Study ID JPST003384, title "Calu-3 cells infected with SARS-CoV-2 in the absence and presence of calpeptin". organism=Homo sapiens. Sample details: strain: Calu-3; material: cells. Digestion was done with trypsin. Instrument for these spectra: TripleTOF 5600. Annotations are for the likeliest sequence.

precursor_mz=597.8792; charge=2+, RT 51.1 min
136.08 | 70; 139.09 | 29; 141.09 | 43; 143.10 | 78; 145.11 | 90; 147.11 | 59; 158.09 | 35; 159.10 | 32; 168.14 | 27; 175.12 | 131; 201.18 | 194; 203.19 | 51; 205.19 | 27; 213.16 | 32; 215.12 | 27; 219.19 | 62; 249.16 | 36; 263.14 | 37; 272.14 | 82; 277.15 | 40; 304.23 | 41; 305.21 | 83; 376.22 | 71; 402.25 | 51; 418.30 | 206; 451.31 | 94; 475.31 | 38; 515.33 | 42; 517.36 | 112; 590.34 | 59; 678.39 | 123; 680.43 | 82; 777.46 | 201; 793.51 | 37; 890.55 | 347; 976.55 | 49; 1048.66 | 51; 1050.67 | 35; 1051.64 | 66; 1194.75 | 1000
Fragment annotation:
  175.12 y1 +R
  402.25 y3 +LN
  515.33 y4 +I
  678.39 y5 +Y
  777.46 y6 +V
  418.30 b1 +(itraq8)-L
  517.36 b2 +V
  680.43 b3 +Y
  793.51 b4 +I
  272.14 y2-NH3
  1194.75 precursor
  376.22 int. VYI
  136.08 Imm-Y
Rank 1: (itraq8)-LVYILNR [confident]
PTMs: an iTRAQ 8-plex tag on the N-terminus; Molecular formula: C49[13C]7H95N14[15N]O13; Monoisotopic mass: 1193.7439 Da; Precursor error: -0.0 ppm; Intensity explained: 56%; Bond coverage: 5 of 6; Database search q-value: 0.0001; From protein: Splicing factor 3B subunit 3 (SF3B3, Q15393); Position in protein: 140-146; Protein's organism: Homo sapiens; Neutral mass: 1193.744 Da; Order taken from the database: L5-N6